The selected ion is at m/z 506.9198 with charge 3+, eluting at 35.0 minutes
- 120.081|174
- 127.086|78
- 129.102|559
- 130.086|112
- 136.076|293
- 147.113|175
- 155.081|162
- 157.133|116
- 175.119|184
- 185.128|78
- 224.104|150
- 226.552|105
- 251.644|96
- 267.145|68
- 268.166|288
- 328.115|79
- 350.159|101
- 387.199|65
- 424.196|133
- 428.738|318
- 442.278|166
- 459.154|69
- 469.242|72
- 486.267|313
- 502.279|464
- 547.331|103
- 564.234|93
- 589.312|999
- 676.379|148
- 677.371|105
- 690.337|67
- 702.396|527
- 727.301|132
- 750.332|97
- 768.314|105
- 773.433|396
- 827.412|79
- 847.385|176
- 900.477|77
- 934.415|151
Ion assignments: 147.113: y1 +K; 750.332: y6; 847.385: y7 +P; 424.196: y7^2+; 934.415: y8 +S; 387.199: b4; 486.267: b5 +V; 129.102: y1-18; 130.086: y1-17; 469.242: b5-17; 328.115: PDD internal; 459.154: PDDM internal
First choice: SKGNVVSPDDMIEK (0.90)
PTMs: none | Formula: C63H107N17O24S | Calculated mass: 1517.7396 Da | Mass error: -1.3 ppm | Share of listed intensity explained: 26% | Bonds covered: 6 of 13 | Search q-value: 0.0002 | Source protein: Leucine--tRNA ligase (leuS, H9U9L7) | Position in protein: 582-595 | Organism: Fervidobacterium pennivorans

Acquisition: Sampled organism(s): Fervidobacterium pennivorans DSM 9078. The sample: strain: DSM 9078; genome: CP003260. Digestion enzyme: trypsin. Acquisition was done on Orbitrap Exploris 480.